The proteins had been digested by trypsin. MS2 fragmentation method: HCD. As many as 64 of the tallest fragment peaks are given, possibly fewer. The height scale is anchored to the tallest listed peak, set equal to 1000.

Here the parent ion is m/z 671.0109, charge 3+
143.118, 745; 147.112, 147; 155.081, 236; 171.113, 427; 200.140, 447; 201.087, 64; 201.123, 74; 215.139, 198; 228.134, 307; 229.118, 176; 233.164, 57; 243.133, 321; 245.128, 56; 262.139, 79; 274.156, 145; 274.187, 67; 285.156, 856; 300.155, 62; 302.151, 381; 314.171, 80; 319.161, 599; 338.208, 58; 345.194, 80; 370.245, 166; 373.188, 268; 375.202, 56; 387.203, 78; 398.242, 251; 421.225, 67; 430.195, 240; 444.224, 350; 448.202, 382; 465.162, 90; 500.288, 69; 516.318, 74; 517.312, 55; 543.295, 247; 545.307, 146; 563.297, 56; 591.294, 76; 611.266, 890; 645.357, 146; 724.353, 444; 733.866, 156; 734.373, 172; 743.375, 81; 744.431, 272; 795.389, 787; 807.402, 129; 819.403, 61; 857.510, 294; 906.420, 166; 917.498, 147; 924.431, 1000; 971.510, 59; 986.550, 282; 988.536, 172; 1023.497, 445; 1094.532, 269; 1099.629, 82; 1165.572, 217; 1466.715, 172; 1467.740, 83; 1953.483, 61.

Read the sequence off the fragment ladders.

With m/z 671.0109 and charge 3+, the precursor has a neutral mass of 2010.011 Da.

The y-ion series, read from the C-terminus, with a start of 19.018 (water plus a proton):
y1 147.112: +128.094 = K
y2 262.139: +115.027 = D
y3 319.161: +57.022 = G
y4 448.202: +129.041 = E
y5 611.266: +163.064 = Y
y6 724.353: +113.087 = L/I
y7 795.389: +71.036 = A
y8 924.431: +129.042 = E
y9 1023.497: +99.066 = V
y10 1094.532: +71.035 = A
y11 1165.572: +71.040 = A
y 1466.715: +301.143 = a gap, left open
Remaining mass between the last y ion and MH+: 544.30 = a gap, left open

b series, N-terminal residue first, counted from a proton (1.007):
b2 171.113: +170.106 = a mass that would fit A + V, or G + L/I
b3 285.156: +114.043 = N
b4 398.242: +113.086 = L/I
b5 545.307: +147.065 = F
b 917.498: +372.191 = a gap, left open
b 988.536: +71.038 = A

These steps get as far as <gap 170.106>NLF<gap 301.143>AAVEALYEGDK, leaving the gaps open. I and L are not distinguished.

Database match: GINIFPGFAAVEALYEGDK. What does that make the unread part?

Gap 170.106 -> GI (170.106)
Gap 301.143 -> PGF (301.143)
Whole peptide: calculated 2010.010 Da, measured 2010.011.

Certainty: confident
Identified fragments: 147.112: y1 | 262.139: y2 | 319.161: y3 | 448.202: y4 | 611.266: y5 | 724.353: y6 | 795.389: y7 | 924.431: y8 | 1023.497: y9 | 1094.532: y10 | 1165.572: y11 | 1466.715: y14 | 733.866: y14^2+ | 807.402: y15^2+ | 171.113: b2 | 285.156: b3 | 398.242: b4 | 545.307: b5 | 917.498: b9 | 988.536: b10 | 430.195: y4-H2O | 906.420: y8-H2O | 971.510: b10-NH3 | 143.118: a2 | 370.245: a4 | 517.312: a5 | 155.081: internal PG | 200.140: internal IN-CO | 201.087: internal EA | 201.123: internal VE-CO | 228.134: internal IN | 229.118: internal VE | 245.128: internal FP | 300.155: internal AVE | 302.151: internal FPG | 314.171: internal EAL | 373.188: internal PGFA | 375.202: internal NIF | 444.224: internal PGFAA | 465.162: internal YEGD | 543.295: internal PGFAAV | 734.373: y14^2+ isotope